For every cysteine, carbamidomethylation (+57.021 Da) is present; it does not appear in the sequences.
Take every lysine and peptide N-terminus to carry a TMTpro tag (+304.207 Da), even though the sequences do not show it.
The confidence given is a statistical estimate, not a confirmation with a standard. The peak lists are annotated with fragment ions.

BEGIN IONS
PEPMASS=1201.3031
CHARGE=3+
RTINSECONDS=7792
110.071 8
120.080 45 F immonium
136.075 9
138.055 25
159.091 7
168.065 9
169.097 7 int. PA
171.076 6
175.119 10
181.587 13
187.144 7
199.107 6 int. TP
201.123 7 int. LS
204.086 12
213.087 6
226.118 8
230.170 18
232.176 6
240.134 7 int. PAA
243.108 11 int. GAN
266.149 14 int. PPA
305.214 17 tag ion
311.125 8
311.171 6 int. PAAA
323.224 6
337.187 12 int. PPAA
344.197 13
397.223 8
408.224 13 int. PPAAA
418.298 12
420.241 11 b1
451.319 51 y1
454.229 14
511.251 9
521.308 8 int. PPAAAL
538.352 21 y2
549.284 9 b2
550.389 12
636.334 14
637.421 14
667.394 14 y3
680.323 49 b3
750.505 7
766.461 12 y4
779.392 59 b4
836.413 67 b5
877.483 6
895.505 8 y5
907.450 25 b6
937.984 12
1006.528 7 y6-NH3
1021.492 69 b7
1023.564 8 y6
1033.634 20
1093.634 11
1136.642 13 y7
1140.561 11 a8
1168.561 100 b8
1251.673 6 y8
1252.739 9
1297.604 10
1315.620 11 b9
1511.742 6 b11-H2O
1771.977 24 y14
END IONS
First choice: DEMVGANFFLTLSTPPAAALDLQEVESK
ID confidence: 0.99
Chemical formula: C149[13C]14H259N33[15N]4O51S
Calculated mass: 3600.8882 Da
Precursor error: -0.2 ppm
Share of listed intensity explained: 69%
Backbone bonds with an ion: 18 of 27
Organism: Mus musculus
Neutral mass: 3600.887 Da

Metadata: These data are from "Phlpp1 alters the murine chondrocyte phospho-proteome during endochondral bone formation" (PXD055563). Source organism: Mus musculus. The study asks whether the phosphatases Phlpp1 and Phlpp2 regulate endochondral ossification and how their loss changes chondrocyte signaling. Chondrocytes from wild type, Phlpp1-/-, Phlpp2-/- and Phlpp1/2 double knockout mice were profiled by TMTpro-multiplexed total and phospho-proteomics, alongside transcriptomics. Sample conditions: material: chondrocytes; extract: total protein (unenriched); fraction: 08. Protein digestion was performed with trypsin. Tandem mass spectra were obtained on Orbitrap Fusion Lumos.